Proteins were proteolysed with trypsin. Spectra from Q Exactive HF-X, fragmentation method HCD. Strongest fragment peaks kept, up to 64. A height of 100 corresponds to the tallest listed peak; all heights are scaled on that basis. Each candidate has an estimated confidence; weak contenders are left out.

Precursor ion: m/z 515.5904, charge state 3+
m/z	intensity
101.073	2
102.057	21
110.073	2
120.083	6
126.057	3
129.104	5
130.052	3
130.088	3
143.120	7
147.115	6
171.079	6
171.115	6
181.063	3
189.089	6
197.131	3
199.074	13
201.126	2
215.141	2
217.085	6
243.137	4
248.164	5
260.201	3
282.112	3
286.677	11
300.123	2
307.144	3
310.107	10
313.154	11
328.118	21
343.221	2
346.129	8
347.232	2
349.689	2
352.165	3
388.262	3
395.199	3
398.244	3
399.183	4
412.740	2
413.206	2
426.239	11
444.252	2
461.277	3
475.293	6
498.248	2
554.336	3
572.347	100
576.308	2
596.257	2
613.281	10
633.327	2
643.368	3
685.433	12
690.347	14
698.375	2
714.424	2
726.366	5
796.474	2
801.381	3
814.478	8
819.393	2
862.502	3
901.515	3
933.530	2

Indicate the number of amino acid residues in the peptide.
14 residues in total.

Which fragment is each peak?
147.115 [y1]; 248.164 [y2]; 347.232 [y3]; 461.277 [y4]; 576.308 [y5]; 633.327 [y6]; 690.347 [y7]; 819.393 [y8]; 399.183 [b3]; 498.248 [b4]; 613.281 [b5]; 307.144 [b5++]; 726.366 [b6]; 129.104 [y1-H2O]; 130.088 [y1-NH3]; 444.252 [y4-NH3]; 801.381 [y8-H2O]; 596.257 [b5-NH3]; 698.375 [a6]; 102.057 [immonium E]; 110.073 [immonium H]; 120.083 [immonium F]

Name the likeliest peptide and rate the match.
{"FNHVDLEGGDNVTK": "firm, 99%"}
Another precursor seems to contribute: ESELPSGAIK/2 at m/z 515.78, with 217.085 [b2]; 260.201 [y2]; 346.129 [b3]; 388.262 [y4]; 475.293 [y5]; 572.347 [y6]; 685.433 [y7]; 814.478 [y8]; 901.515 [y9]